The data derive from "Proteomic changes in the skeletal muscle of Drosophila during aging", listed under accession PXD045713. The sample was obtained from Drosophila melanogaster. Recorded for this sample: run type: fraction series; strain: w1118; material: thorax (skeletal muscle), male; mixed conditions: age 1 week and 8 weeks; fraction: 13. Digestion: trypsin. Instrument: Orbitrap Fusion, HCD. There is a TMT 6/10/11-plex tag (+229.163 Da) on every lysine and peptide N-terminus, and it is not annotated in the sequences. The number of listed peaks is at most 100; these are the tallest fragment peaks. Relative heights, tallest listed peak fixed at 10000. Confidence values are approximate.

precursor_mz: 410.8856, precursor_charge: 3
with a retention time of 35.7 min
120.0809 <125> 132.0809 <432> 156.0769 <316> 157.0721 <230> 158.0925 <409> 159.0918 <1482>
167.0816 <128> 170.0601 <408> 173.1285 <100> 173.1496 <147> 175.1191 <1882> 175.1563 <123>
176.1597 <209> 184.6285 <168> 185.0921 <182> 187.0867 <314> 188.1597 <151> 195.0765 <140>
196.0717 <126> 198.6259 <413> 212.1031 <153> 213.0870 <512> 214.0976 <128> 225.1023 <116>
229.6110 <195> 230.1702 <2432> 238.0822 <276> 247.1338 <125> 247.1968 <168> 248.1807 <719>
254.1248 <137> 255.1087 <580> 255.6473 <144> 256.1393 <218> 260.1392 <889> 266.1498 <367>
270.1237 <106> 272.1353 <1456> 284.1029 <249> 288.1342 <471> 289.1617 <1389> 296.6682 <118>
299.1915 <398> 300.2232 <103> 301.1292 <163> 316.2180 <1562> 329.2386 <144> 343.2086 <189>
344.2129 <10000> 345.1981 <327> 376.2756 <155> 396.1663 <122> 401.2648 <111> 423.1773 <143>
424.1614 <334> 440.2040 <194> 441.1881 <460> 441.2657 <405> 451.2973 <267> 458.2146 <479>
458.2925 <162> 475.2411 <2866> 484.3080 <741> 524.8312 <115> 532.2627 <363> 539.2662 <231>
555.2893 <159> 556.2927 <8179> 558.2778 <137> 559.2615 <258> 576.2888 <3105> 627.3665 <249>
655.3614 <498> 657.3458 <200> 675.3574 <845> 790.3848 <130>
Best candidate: NPDVTWNR
Estimated probability: 0.99
Lower-ranked matches: none found
Chemical formula: C51[13C]4H84N15[15N]O16 | Precursor error: -0.5 ppm | Explained intensity: 78% | From protein: GEO09626p1 (ND-MLRQ, Q8SYJ2) | Observed mass: 1229.635 Da | Residues the ladder does not order: none
Explained peaks:
| m/z | ion |
|---|---|
| 344.2129 | b1 |
| 556.2927 | b3 |
| 576.2888 | y4 |
| 475.2411 | y3 |
| 230.1702 | whole tag |
| 175.1191 | y1 |
| 316.2180 | a1 |
| 159.0918 | imm. W |
| 272.1353 | y2-17 |
| 289.1617 | y2 |
| 260.1392 | int. TW-28 |
| 675.3574 | y5 |
| 213.0870 | int. PD |
| 655.3614 | b4 |
| 458.2146 | y3-17 |
| 288.1342 | int. TW |
| 158.0925 | y1-17 |
| 441.2657 | b2 |
| 559.2615 | y4-17 |
| 627.3665 | a4 |
| 539.2662 | b3-17 |
| 657.3458 | y5-18 |
| 229.6110 | y3-17^2 |
| 185.0921 | int. PD-28 |
| 301.1292 | int. WN |
| 558.2778 | y4-18 |
| 790.3848 | y6 |
| 270.1237 | int. TW-18 |